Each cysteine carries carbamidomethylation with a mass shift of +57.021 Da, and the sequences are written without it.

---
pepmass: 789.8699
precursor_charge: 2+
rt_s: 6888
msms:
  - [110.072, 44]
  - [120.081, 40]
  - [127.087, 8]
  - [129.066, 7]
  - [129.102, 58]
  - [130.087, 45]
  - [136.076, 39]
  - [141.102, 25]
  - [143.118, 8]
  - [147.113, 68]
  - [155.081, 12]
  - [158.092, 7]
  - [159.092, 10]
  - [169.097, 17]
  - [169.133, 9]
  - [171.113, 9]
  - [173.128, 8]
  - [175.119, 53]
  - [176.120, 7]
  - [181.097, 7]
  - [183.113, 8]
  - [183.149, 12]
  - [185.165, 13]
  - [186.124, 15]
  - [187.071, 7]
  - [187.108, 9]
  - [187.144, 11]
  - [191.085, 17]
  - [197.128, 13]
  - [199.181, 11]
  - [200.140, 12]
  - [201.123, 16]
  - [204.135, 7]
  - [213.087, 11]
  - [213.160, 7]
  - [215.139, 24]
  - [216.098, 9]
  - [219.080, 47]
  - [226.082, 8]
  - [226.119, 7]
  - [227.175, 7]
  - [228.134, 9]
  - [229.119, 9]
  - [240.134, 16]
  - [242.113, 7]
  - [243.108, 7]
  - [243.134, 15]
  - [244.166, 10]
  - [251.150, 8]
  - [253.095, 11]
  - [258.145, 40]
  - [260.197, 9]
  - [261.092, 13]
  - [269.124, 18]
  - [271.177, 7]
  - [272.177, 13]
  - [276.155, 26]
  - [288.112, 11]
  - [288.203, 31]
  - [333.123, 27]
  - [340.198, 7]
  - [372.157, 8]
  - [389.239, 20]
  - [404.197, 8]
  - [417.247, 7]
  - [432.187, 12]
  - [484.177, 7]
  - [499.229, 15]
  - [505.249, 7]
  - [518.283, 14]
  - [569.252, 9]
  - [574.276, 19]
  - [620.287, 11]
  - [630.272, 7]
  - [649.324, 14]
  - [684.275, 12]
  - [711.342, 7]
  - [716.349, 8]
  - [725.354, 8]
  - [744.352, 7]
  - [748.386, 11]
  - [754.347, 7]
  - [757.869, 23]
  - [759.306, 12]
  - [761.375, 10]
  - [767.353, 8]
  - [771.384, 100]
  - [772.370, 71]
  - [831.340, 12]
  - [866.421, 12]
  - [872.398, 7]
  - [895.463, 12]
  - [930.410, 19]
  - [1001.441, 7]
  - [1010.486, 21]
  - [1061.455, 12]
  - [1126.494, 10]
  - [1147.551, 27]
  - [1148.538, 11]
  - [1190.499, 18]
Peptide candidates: {"M[+15.9949]ANVHDFVMELEK": "99%"}
Elemental formula: C68H107N17O22S2; Precursor error: +2.2 ppm; Intensity explained: 46%; Bonds covered: 12 of 12; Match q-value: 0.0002; Source protein: ABC-type antigen peptide transporter (haf-2, O02086); Residues: 640-652; Protein's organism: Caenorhabditis elegans; Observed mass: 1577.725 Da
What each peak is:
ion	m/z
imm. H	110.07
imm. F	120.08
y1-H2O	129.10
y1-NH3	130.09
y1	147.11
b2-CH4SO	155.08
a2	191.09
b2	219.08
y2-H2O	258.15
b3-CH4SO	269.12
y2	276.16
b3	333.12
y3	389.24
a4	404.20
b4	432.19
int. VHDF	499.23
b5-CH4SO	505.25
y4	518.28
b5	569.25
y9^2	574.28
y5	649.32
b6	684.28
y12^2	716.35
y6	748.39
precursor-CH4SO^2	757.87
b7-CH4SO	767.35
b7	831.34
b8-CH4SO	866.42
y7	895.46
b8	930.41
y8	1010.49
b9	1061.46
b10-CH4SO	1126.49
y9	1147.55
b10	1190.50

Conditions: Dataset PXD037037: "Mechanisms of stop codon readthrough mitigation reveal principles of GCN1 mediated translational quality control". Organisms in this study: Caenorhabditis elegans and Homo sapiens. Cleavage enzyme: trypsin. Fragmentation by HCD; spectra measured on Q Exactive HF.